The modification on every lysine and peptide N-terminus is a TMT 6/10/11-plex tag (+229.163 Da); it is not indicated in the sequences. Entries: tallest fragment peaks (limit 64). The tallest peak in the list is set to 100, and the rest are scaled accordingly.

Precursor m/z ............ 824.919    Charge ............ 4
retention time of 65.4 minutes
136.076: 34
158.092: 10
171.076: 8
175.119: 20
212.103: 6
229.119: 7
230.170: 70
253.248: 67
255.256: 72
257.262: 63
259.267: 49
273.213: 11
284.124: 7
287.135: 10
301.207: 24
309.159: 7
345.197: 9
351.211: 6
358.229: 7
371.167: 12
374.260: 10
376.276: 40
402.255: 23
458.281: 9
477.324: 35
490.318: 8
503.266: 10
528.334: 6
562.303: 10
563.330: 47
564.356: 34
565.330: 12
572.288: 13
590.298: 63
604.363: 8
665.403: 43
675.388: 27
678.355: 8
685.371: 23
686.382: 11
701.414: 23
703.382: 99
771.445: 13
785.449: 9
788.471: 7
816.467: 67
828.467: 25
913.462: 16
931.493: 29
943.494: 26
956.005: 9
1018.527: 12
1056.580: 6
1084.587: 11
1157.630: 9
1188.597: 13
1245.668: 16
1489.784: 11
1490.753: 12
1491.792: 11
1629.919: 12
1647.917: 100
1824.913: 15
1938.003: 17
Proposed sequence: EGSSIIN(+0.98)STSVNAYTGQAETLDYTSTK, probability 99%
PTMs: deamidation on N7
Molecular formula: C135[13C]8H228N32[15N]2O54
Theoretical neutral mass: 3295.6349 Da
Share of listed intensity explained: 48%
Protein match: NADPH-dependent aldehyde reductase 1 (KIW84_040221, A0A9D4X4R2)
Protein positions: 175-201
Taxon: Pisum sativum
Measured neutral mass: 3295.647 Da
Matched peaks:
ion	m/z
immonium Y	136.076
cleaved tag	230.170
internal TGQ	287.135
y1	376.276
y2	477.324
b3	503.266
a4	562.303
y3	564.356
b4-H2O	572.288
b4	590.298
y4	665.403
a5	675.388
b5-H2O	685.371
b5	703.382
a6	788.471
b6	816.467
y5	828.467
b7	931.493
y6	943.494
b8	1018.527
y7	1056.580
y8	1157.630
b10-H2O	1188.597
b13	1490.753

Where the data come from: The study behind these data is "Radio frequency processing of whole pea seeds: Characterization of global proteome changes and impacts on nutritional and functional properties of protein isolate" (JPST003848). The sample was prepared from Lathyrus oleraceus subsp. oleraceus. Experimental condition: material: seed protein isolate. The proteins underwent trypsin digestion. Spectrometer: Q Exactive.